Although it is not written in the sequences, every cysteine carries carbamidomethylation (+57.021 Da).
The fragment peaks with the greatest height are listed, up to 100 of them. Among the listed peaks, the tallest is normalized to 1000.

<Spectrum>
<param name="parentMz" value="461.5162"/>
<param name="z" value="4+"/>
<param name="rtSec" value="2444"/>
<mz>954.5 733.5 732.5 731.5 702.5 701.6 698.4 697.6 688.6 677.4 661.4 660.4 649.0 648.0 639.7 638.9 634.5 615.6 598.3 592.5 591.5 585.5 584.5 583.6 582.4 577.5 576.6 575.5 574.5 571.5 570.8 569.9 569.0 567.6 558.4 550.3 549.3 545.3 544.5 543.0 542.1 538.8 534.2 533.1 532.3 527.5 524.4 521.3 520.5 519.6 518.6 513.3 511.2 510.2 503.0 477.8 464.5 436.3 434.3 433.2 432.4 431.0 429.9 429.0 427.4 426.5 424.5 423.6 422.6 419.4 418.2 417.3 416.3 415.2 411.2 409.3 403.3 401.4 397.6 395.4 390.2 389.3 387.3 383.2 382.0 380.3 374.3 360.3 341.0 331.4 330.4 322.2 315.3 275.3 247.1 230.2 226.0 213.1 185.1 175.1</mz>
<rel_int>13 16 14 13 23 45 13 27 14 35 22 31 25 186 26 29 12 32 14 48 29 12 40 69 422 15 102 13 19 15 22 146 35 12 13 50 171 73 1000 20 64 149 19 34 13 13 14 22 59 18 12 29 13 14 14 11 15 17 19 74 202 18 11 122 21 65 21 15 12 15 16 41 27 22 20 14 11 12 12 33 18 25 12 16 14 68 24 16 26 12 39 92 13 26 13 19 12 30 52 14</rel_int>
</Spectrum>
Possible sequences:
- VITKGDDKPVIQVQFR: 99%
PTMs: none; Calculated mass: 1842.0363 Da; Backbone bonds with an ion: 7 of 15; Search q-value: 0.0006; Precursor neutral mass: 1842.036 Da; Order taken from the database: T3-K8, P9-I11, F15-R16
Identified fragments: 185.1 (a2) | 213.1 (b2) | 322.2 (y2) | 429.0 (b8^2) | 432.4 (b12^3 or y3-H2O) | 544.5 (y14^3) | 549.3 (y4) | 550.3 (y4 M+1) | 582.4 (y15^3) | 648.0 (b12^2) | 660.4 (y5-NH3) | 677.4 (y5) | 697.6 (b13^2)

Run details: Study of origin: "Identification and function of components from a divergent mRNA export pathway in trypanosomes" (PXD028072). The specimen is from Trypanosoma cruzi Dm28c. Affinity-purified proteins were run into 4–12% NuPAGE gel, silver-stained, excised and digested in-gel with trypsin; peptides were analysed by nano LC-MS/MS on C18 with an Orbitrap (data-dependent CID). Experimental condition: strain: Dm28c; genotype: wild type. Proteolysis: trypsin. Spectra were acquired on LTQ Orbitrap XL ETD. Fragment masses are of low resolution, good to about 0.5 m/z.